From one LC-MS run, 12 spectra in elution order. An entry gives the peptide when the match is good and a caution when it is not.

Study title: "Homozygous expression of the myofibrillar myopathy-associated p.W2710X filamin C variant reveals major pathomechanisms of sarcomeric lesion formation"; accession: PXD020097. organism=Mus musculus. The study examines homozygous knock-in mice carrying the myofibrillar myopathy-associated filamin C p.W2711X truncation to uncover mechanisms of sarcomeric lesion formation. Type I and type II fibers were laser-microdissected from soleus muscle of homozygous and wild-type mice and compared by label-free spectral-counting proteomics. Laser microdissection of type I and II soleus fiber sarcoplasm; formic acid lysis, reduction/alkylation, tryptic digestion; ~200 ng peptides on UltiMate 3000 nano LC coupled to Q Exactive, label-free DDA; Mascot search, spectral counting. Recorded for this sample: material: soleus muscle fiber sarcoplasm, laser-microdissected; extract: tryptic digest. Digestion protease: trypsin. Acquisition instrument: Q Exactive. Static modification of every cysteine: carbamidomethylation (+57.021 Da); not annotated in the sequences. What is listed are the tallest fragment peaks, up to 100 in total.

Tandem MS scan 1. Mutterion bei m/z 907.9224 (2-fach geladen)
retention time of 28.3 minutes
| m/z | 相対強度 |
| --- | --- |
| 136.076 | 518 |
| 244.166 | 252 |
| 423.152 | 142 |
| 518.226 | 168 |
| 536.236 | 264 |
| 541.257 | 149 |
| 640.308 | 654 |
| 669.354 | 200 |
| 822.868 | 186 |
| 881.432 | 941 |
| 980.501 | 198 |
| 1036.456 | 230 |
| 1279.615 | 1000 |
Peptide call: IGYSDPSDVPDKHCPK
ID confidence: 0.90
Ion assignments:
m/z 244.17: y2
m/z 541.26: y4
m/z 669.35: y5
m/z 881.43: y7
m/z 980.50: y8
m/z 1279.62: y11
m/z 640.31: y11^2+
m/z 822.87: y14^2+
m/z 536.24: b5
m/z 518.23: b5-H2O
m/z 423.15: int(GYSD)
m/z 136.08: imm(Y)

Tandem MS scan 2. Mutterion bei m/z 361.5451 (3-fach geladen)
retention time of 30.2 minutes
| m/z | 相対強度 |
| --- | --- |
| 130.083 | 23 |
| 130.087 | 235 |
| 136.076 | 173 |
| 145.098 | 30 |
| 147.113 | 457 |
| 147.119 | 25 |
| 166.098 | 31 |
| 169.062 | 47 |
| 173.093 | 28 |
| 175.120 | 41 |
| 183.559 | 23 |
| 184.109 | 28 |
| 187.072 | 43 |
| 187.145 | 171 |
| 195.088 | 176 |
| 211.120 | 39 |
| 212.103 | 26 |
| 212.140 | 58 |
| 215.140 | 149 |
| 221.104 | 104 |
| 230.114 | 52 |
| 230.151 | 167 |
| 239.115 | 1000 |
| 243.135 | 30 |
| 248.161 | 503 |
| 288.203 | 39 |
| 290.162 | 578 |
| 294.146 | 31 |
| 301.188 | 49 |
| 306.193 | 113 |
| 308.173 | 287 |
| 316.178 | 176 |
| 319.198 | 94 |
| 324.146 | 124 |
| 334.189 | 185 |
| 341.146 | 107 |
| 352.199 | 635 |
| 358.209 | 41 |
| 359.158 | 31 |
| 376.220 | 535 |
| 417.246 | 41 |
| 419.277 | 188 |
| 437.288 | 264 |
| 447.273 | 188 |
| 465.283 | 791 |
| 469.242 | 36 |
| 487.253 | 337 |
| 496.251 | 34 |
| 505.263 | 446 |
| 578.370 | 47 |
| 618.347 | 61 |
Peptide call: HTLIIEGATK
ID confidence: 0.99
Ion assignments:
m/z 147.11: y1
m/z 248.16: y2
m/z 319.20: y3
m/z 376.22: y4
m/z 505.26: y5
m/z 618.35: y6
m/z 239.12: b2
m/z 352.20: b3
m/z 465.28: b4
m/z 578.37: b5
m/z 130.09: y1-NH3
m/z 230.15: y2-H2O
m/z 301.19: y3-H2O
m/z 358.21: y4-H2O
m/z 487.25: y5-H2O
m/z 221.10: b2-H2O
m/z 334.19: b3-H2O
m/z 447.27: b4-H2O
m/z 211.12: a2
m/z 437.29: a4
m/z 145.10: int(AT-CO)
m/z 169.06: int(EG-H2O)
m/z 173.09: int(AT)
m/z 187.07: int(EG)
m/z 187.15: int(TL-CO)
m/z 212.10: int(GAT-H2O)
m/z 215.14: int(TL)
m/z 230.11: int(GAT)
m/z 243.14: int(IE)
m/z 359.16: int(EGAT)

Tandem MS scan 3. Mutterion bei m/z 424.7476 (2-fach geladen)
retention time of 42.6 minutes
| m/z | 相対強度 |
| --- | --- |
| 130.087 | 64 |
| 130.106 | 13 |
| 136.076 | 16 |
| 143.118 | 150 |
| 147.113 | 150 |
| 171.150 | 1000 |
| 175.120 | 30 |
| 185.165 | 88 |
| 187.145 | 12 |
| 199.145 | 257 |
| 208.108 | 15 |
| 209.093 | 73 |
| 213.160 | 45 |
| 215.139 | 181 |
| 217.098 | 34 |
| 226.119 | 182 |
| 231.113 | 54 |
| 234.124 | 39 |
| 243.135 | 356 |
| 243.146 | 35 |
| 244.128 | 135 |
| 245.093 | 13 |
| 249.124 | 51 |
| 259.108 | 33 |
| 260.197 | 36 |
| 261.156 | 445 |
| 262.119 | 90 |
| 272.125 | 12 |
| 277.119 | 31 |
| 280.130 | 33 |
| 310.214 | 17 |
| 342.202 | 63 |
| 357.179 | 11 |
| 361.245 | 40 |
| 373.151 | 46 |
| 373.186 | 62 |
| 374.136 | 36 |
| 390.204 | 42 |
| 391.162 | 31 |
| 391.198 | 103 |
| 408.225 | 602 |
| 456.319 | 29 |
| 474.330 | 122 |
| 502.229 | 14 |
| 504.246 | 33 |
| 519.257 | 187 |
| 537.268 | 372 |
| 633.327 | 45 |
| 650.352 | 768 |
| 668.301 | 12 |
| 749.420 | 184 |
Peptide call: VVIEFNK
ID confidence: 0.99
Ion assignments:
m/z 147.11: y1
m/z 261.16: y2
m/z 408.23: y3
m/z 537.27: y4
m/z 650.35: y5
m/z 749.42: y6
m/z 199.15: b2
m/z 130.09: y1-NH3
m/z 243.15: y2-H2O
m/z 244.13: y2-NH3
m/z 391.20: y3-NH3
m/z 519.26: y4-H2O
m/z 633.33: y5-NH3
m/z 171.15: a2
m/z 185.17: int(VI-CO)
m/z 213.16: int(VI)
m/z 215.14: int(IE-CO)
m/z 234.12: int(FN-CO)
m/z 243.14: int(IE)
m/z 249.12: int(EF-CO)
m/z 259.11: int(EF-H2O)
m/z 262.12: int(FN)
m/z 277.12: int(EF)
m/z 342.20: int(VIE)
m/z 373.15: int(EFN-H2O)
m/z 390.20: int(IEF)
m/z 391.16: int(EFN)
m/z 504.25: int(IEFN)

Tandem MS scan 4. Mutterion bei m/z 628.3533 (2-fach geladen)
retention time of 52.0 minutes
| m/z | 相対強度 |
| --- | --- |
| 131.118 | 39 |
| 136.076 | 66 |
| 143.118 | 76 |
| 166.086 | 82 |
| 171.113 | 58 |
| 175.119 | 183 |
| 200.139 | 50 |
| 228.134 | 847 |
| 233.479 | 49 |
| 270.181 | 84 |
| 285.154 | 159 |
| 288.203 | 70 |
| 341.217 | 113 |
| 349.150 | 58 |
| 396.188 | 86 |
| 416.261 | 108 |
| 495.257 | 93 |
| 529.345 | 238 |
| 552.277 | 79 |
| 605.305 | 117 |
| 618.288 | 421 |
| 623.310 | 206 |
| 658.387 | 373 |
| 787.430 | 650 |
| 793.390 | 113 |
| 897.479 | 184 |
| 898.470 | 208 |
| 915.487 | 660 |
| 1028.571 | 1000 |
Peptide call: LNLGLVNEDIR
ID confidence: 0.70
Ion assignments:
m/z 175.12: y1
m/z 288.20: y2
m/z 915.49: y8
m/z 1028.57: y9
m/z 228.13: b2
m/z 341.22: b3
m/z 897.48: y8-H2O
m/z 200.14: a2
m/z 143.12: int(LG-CO)
m/z 171.11: int(LG)
m/z 270.18: int(GLV)
m/z 285.15: int(NLG)

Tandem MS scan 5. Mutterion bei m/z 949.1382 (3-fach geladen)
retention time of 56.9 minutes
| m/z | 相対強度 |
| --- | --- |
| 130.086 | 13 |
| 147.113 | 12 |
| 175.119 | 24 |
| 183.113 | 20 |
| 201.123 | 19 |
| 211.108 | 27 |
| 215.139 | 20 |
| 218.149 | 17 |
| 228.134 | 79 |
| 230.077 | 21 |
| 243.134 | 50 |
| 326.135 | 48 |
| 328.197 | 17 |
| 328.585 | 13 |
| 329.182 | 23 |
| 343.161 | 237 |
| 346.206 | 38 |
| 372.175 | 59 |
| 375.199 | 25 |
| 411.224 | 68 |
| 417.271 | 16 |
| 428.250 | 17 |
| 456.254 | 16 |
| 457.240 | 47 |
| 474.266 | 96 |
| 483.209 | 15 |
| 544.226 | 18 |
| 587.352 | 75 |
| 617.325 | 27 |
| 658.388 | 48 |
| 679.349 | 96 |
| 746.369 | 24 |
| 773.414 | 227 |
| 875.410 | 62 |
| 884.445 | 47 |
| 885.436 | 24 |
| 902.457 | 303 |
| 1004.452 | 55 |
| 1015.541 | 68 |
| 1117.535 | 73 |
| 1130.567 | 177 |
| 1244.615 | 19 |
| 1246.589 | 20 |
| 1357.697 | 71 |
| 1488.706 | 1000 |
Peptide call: not identified

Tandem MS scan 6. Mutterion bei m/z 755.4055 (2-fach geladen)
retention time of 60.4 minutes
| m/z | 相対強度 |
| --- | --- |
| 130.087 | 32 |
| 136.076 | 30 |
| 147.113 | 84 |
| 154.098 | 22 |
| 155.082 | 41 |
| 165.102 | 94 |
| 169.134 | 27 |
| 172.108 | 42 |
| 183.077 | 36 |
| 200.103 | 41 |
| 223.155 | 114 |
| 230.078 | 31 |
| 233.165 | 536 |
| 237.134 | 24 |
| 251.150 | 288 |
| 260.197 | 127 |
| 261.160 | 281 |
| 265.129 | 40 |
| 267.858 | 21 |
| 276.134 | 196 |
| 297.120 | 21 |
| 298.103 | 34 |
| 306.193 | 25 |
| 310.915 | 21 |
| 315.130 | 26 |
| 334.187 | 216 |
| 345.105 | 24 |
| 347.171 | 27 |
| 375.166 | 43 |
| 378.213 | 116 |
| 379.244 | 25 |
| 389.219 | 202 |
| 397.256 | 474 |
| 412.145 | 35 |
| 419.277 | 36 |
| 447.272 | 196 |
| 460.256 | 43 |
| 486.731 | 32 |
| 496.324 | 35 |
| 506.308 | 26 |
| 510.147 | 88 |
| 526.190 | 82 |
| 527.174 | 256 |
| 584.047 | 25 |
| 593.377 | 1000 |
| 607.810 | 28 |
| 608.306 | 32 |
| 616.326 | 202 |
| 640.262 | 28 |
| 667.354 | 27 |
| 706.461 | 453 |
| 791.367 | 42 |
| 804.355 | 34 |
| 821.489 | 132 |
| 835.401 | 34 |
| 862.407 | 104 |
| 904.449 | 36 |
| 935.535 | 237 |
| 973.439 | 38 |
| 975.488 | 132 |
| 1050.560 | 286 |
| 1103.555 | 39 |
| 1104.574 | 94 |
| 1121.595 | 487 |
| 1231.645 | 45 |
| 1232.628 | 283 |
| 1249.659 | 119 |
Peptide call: LFQADNDLPVHLK
ID confidence: 0.99
Ion assignments:
m/z 147.11: y1
m/z 260.20: y2
m/z 397.26: y3
m/z 496.32: y4
m/z 593.38: y5
m/z 706.46: y6
m/z 821.49: y7
m/z 935.54: y8
m/z 1050.56: y9
m/z 1121.60: y10
m/z 1249.66: y11
m/z 261.16: b2
m/z 389.22: b3
m/z 460.26: b4
m/z 804.36: b7
m/z 130.09: y1-NH3
m/z 379.24: y3-H2O
m/z 1104.57: y10-NH3
m/z 1231.65: y11-H2O
m/z 616.33: y11-H2O^2+
m/z 233.17: a2
m/z 172.11: int(QA-CO)
m/z 200.10: int(QA)
m/z 223.16: int(HL-CO)
m/z 230.08: int(DN)
m/z 237.13: int(VH)
m/z 251.15: int(HL)
m/z 276.13: int(FQ)
m/z 315.13: int(QAD)
m/z 334.19: int(PVH)
m/z 345.11: int(DND)
m/z 347.17: int(FQA)
m/z 447.27: int(LPVH)

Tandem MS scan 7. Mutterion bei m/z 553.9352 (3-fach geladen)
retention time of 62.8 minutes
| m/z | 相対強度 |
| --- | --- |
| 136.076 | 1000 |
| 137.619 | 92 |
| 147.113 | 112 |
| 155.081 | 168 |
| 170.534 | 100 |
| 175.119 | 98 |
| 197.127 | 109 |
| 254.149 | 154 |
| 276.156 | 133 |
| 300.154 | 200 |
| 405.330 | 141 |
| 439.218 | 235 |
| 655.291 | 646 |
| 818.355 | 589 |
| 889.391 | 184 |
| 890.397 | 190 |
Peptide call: VGEIAPGFAYSEYEK
ID confidence: 0.90
Ion assignments:
m/z 147.11: y1
m/z 276.16: y2
m/z 439.22: y3
m/z 655.29: y5
m/z 818.36: y6
m/z 889.39: y7
m/z 155.08: int(PG)
m/z 300.15: int(GEI)
m/z 136.08: imm(Y)
m/z 890.40: y7 isotope

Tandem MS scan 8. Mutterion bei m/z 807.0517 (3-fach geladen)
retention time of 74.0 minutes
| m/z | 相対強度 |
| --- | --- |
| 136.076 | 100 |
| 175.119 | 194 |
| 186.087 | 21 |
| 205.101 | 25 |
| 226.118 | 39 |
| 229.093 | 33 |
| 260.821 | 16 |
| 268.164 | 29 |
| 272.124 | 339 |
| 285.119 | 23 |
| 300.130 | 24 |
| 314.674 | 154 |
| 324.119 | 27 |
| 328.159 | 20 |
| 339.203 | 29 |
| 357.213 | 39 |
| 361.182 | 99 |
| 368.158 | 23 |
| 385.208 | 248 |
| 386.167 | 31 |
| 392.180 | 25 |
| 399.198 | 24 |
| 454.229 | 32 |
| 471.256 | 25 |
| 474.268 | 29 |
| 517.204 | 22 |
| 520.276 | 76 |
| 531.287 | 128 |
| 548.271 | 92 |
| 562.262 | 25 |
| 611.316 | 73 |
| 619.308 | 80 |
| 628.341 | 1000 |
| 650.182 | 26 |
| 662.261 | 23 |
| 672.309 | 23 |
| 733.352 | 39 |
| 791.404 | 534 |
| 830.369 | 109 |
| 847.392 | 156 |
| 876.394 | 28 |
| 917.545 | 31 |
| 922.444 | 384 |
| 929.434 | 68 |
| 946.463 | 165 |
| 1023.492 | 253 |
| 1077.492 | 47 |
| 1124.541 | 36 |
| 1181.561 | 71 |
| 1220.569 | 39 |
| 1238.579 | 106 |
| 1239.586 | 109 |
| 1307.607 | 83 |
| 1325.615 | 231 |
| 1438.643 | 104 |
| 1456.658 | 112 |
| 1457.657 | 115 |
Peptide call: unassigned

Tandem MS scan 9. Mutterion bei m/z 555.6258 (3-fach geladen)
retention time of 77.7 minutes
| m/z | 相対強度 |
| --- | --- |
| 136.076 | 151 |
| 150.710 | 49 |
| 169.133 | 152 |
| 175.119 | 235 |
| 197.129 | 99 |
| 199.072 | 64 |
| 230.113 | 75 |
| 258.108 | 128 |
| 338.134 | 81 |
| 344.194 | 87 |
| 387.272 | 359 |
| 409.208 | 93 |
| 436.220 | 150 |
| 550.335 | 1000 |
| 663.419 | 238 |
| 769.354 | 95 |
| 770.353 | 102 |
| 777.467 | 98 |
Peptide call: QEPVFADTNLYVLR
ID confidence: 0.90
Ion assignments:
m/z 175.12: y1
m/z 387.27: y3
m/z 550.34: y4
m/z 663.42: y5
m/z 777.47: y6
m/z 258.11: b2
m/z 338.13: b3-NH3
m/z 436.22: b4-H2O
m/z 769.35: b7-H2O
m/z 230.11: a2
m/z 169.13: int(PV-CO)
m/z 197.13: int(PV)
m/z 344.19: int(PVF)
m/z 136.08: imm(Y)

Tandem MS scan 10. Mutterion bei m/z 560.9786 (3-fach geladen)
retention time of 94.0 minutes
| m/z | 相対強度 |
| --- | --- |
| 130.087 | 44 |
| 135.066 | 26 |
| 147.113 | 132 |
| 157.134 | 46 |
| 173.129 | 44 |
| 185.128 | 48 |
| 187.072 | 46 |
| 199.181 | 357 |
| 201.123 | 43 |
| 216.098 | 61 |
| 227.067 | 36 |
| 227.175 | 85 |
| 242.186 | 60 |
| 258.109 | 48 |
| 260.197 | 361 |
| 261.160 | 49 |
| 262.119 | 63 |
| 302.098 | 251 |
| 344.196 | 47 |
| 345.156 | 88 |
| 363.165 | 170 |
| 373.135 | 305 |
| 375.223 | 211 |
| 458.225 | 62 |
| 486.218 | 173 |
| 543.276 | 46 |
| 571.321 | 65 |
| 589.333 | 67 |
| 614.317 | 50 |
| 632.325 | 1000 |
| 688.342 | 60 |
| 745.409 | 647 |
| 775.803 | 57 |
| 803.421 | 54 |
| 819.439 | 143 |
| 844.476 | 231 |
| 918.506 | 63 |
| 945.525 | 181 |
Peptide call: LLFNTFTVLAGEDLK
ID confidence: 0.99
Ion assignments:
m/z 147.11: y1
m/z 260.20: y2
m/z 375.22: y3
m/z 632.33: y6
m/z 745.41: y7
m/z 844.48: y8
m/z 945.53: y9
m/z 227.18: b2
m/z 589.33: b5
m/z 130.09: y1-NH3
m/z 242.19: y2-H2O
m/z 543.28: y5-H2O
m/z 614.32: y6-H2O
m/z 571.32: b5-H2O
m/z 819.44: b7-H2O
m/z 918.51: b8-H2O
m/z 199.18: a2
m/z 157.13: int(LA-CO)
m/z 173.13: int(TV-CO)
m/z 185.13: int(LA)
m/z 187.07: int(GE)
m/z 201.12: int(TV)
m/z 216.10: int(NT)
m/z 258.11: int(AGE)
m/z 261.16: int(LF)
m/z 262.12: int(FN)
m/z 302.10: int(GED)
m/z 345.16: int(FNT-H2O)
m/z 363.17: int(FNT)
m/z 373.14: int(AGED)

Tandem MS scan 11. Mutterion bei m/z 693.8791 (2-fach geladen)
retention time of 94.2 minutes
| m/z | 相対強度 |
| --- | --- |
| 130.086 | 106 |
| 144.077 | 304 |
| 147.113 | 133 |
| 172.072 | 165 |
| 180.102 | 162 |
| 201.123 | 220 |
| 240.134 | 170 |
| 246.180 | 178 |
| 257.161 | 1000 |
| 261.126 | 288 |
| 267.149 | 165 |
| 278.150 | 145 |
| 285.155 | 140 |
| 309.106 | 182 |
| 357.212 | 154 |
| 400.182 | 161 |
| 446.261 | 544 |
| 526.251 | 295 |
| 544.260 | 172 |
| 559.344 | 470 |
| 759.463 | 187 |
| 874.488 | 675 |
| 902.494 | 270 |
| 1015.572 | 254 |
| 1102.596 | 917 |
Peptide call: not identified

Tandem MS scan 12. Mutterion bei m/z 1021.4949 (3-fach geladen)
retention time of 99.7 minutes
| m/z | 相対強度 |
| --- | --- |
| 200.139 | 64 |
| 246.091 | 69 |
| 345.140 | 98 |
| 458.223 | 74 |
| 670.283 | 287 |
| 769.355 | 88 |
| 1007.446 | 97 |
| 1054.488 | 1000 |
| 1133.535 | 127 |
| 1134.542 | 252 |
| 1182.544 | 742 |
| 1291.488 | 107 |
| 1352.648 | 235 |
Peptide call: ENTLYQFQVSAMNIAGLGAPSTVSECFK
ID confidence: 0.90
Ion assignments:
m/z 670.28: y5
m/z 769.36: y6
m/z 1054.49: y9
m/z 1182.54: y11
m/z 1352.65: y13
m/z 345.14: b3
m/z 458.22: b4
m/z 1007.45: b8-NH3
m/z 246.09: int(MN)